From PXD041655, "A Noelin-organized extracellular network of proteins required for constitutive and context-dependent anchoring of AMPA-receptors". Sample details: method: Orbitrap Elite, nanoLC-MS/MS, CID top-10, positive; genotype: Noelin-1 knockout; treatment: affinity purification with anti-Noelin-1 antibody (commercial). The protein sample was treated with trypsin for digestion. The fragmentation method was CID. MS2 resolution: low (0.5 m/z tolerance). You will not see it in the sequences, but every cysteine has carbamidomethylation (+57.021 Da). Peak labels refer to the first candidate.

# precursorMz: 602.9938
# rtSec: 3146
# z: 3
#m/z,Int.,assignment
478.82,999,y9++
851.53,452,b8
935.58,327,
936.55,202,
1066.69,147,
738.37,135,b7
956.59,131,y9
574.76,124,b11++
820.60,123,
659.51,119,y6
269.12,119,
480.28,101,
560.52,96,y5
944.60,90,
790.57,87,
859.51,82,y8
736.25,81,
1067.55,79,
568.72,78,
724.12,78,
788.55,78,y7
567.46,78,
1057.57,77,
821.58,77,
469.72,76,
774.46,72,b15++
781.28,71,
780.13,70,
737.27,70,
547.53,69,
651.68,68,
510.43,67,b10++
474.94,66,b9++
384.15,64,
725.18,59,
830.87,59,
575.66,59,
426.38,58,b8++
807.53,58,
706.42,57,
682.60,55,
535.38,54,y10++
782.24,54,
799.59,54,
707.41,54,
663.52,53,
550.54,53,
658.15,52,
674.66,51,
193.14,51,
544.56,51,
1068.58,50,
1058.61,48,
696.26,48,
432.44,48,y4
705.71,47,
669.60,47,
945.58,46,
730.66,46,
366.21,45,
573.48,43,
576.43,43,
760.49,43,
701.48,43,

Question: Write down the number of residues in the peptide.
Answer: 17 amino acid residues.

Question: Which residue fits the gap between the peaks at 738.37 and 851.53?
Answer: A residue mass of 113.08, that of leucine or isoleucine (L/I), matches the observed gap of 113.16.

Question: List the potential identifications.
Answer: {"ISHTSPDIPAEVQTALK": "99%"}

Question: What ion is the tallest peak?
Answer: The peak at m/z 478.82 is assigned to y9++, which represents the last 9 residues (PAEVQTALK), charge 2+.

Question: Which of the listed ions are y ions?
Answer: y4, y5, y6, y7, y8, y9 and y10.

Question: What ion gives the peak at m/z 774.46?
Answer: Identity of m/z 774.46: b15++ - the first 15 residues (ISHTSPDIPAEVQTA), charge 2+.

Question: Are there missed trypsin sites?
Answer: There are none.